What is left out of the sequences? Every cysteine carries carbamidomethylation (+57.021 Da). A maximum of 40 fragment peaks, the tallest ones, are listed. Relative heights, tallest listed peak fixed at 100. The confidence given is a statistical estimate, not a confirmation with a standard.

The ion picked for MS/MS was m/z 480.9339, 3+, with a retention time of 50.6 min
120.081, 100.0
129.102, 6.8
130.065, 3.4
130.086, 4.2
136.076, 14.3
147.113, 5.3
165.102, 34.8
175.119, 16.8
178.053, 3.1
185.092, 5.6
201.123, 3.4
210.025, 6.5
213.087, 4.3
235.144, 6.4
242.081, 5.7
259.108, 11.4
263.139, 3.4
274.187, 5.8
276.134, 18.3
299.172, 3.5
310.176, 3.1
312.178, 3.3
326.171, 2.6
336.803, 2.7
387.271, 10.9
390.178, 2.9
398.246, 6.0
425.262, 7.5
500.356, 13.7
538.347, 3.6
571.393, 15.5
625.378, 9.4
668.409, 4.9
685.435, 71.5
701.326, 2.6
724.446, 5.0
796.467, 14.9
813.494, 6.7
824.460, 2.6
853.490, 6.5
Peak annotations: 175.119 is y1; 312.178 is y2; 425.262 is y3; 538.347 is y4; 625.378 is y5; 724.446 is y6; 853.490 is y7; 213.087 is b2; 326.171 is b3; 185.092 is a2; 136.076 is imm(Y)
Ranking:
#1 DPIYVEVSILHR	0.99
Precursor error: +1.8 ppm | Backbone bonds with an ion: 9 of 11 | Protein match: Zona pellucida sperm-binding protein 4 (ZP4, Q12836) | Residues: 344-355 | Order not shown by the fragments: D1-P2, Y4-V5
Further peaks fit a co-eluting peptide: FQNALLVR, charge 2, m/z 480.78; its peaks: 274.187 is y2; 276.134 is b2; 387.271 is y3; 390.178 is b3; 500.356 is y4; 571.393 is y5; 685.435 is y6; 813.494 is y7

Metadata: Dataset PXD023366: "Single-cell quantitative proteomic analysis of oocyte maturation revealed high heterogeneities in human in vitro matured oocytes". In terms of species, the sample is from Homo sapiens. Conditions of this sample: material: oocyte (single cell); time: germinal vesicle stage; treatment: none (immature). Proteins were cut into peptides with trypsin. Instrument = Q Exactive HF; fragmentation = HCD.